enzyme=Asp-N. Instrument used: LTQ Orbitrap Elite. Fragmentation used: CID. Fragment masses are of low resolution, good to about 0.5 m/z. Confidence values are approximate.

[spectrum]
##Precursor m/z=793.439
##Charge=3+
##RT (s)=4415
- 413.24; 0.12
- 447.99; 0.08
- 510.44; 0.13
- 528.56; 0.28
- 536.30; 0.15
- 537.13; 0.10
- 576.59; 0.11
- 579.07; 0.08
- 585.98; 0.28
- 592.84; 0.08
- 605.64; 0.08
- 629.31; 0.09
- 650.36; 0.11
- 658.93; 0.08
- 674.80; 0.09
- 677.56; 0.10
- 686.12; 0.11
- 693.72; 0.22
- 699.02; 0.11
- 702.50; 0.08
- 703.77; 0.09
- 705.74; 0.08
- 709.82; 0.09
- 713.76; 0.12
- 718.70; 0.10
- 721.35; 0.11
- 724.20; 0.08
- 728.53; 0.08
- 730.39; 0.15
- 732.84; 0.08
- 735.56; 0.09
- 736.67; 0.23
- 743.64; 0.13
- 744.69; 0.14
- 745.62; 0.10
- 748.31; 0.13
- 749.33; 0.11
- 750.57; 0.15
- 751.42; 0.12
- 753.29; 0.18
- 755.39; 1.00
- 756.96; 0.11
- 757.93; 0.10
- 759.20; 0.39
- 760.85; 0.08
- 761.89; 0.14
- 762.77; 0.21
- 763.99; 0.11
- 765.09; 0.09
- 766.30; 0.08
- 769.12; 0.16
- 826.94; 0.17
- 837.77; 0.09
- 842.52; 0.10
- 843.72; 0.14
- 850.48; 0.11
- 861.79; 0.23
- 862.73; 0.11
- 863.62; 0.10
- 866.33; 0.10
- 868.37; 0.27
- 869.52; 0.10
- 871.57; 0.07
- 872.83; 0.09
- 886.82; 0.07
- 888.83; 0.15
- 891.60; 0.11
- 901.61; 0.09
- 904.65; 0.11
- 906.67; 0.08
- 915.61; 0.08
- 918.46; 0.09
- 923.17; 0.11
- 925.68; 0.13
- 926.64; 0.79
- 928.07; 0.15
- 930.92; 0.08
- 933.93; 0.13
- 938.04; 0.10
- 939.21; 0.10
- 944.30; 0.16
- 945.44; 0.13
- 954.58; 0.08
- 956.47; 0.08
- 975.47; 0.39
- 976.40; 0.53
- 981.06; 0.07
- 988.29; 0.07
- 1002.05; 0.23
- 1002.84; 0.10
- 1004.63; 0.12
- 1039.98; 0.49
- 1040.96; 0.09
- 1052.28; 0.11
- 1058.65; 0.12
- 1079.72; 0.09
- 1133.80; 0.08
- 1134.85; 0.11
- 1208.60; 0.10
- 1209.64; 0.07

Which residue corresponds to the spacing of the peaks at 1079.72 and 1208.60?
Subtraction gives 128.88, which matches the residue mass of glutamate (E) (129.04).

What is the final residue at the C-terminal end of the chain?
Glycine (G)

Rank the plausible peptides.
DGKKVKADASAVEAFRKSLTSLG
Chance of being right: 99%
Runners-up: none close

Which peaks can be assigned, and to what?
755.39	y22(3+)
1039.98	y20(2+)
975.47	y19(2+)
759.20	b15(2+)
585.98	b12(2+)
769.12	y15(2+)
536.30	b11(2+)
1052.28	b20(2+)
686.12	b14(2+)
650.36	b13(2+)
1208.60	y11
842.52	b8
1079.72	y10
901.61	b17(2+)
837.77	b16(2+)
1209.64	y11 13C

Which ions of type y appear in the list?
y10, y11, y15, y19, y20 and y22.

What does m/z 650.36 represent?
m/z 650.36 is due to b13(2+), that is, the first 13 residues (DGKKVKADASAVE), charge 2+.

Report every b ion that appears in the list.
b8, b11, b12, b13, b14, b15, b16, b17 and b20.

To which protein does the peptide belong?
Phosphoglycerate kinase (pgk1, O60101), residues 134 to 156.